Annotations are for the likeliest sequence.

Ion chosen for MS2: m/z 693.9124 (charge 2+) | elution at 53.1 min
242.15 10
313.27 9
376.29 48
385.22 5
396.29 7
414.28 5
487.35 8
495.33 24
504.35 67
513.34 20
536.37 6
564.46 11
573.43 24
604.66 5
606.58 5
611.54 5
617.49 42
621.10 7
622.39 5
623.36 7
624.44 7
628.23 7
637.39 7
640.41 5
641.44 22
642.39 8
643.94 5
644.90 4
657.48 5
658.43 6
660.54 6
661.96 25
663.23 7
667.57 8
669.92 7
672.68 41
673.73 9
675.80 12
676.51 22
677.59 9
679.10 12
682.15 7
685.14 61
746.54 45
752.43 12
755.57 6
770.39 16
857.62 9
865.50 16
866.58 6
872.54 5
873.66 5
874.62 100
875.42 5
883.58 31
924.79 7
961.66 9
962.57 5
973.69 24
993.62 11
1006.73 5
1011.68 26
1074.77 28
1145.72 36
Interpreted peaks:
242.15,b2
313.27,b3
376.29,y1
396.29,b4-H2O
414.28,b4
487.35,y2-NH3 or y6^2+
495.33,b5-H2O
504.35,y2
513.34,b5
564.46,y8-H2O^2+
573.43,y8^2+
617.49,y3
623.36,b6-H2O
624.44,b6-NH3
637.39,y9^2+
641.44,b6
642.39,b6 M+1
685.14,precursor-H2O^2+
746.54,y4
752.43,b7-H2O
770.39,b7
857.62,y5-NH3
865.50,b8-H2O
874.62,y5
875.42,y5 M+1
883.58,b8
973.69,y6
993.62,b9-H2O
1011.68,b9
1074.77,y7
1145.72,y8
Possible peptides:
#1 LQATVQELQK(+229.16) | 0.99
Modified residues: a TMT 6/10/11-plex tag on K10; Elemental formula: C58[13C]4H108N15[15N]O19; Calculated monoisotopic mass: 1385.8081 Da; Precursor error: +1.5 ppm; Bonds covered: 9 of 9; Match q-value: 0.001; Source protein: Coronin-1A (CORO1A, P31146); Species: Homo sapiens; Order not fixed by the main ion series: none

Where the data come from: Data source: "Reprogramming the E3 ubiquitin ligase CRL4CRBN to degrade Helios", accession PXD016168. This one is from Homo sapiens. Conditions of this sample: run type: fraction series; strain: Jurkat; material: cells; health: T-cell acute lymphoblastic leukemia cell line; time: 4 hours; tmt channels: vehicle (DMSO) x3, ALV1 1 µM, ALV2 1 µM; fraction: 19. The sample was digested using trypsin. Instrument and fragmentation method: Orbitrap Fusion Lumos, CID. MS2 resolution: low (0.5 m/z tolerance).